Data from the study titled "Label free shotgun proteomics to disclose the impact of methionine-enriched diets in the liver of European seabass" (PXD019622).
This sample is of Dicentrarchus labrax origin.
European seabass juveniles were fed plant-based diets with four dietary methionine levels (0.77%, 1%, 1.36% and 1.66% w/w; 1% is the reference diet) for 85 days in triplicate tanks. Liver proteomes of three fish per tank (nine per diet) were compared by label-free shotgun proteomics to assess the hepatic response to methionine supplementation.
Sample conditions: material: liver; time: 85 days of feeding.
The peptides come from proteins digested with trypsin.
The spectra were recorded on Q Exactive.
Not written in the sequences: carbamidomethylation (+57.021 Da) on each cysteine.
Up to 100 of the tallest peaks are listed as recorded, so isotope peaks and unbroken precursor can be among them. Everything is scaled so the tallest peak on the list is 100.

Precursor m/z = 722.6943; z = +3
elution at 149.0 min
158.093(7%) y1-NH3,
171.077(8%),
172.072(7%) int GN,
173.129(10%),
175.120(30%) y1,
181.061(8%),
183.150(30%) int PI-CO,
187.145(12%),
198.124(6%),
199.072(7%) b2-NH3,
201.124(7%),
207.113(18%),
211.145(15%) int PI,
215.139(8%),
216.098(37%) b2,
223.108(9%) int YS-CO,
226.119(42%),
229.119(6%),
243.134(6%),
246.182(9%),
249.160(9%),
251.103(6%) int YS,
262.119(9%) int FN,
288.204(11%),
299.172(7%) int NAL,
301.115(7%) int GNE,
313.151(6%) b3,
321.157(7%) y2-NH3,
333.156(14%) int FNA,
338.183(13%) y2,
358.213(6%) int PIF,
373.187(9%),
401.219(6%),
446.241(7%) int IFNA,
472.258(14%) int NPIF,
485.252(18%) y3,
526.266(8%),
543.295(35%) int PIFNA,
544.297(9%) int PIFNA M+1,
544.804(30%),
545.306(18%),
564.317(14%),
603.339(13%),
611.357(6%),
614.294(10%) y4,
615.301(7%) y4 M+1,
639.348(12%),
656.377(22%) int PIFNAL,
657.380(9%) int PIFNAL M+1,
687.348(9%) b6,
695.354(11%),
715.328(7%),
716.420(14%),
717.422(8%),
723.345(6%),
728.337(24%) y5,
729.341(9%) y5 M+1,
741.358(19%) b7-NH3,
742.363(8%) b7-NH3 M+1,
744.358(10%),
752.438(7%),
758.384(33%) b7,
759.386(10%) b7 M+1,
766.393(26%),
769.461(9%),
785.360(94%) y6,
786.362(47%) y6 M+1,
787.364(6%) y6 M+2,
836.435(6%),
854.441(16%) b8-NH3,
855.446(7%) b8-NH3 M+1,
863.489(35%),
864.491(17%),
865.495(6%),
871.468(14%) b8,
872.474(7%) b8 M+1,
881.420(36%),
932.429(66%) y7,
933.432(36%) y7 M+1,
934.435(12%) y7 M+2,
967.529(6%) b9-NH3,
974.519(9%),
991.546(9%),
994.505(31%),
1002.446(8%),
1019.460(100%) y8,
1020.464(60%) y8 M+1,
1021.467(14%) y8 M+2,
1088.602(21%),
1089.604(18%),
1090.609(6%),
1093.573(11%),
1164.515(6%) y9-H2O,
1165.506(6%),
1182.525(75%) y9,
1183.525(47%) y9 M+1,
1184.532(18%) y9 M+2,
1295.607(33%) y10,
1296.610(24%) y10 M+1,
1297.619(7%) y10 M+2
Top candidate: TNPIFNALLYSFGNEFYR - 99%
Mods: none; Formula: C103H144N24O28; Bonds covered: 14 of 17; Precursor neutral mass: 2165.061 Da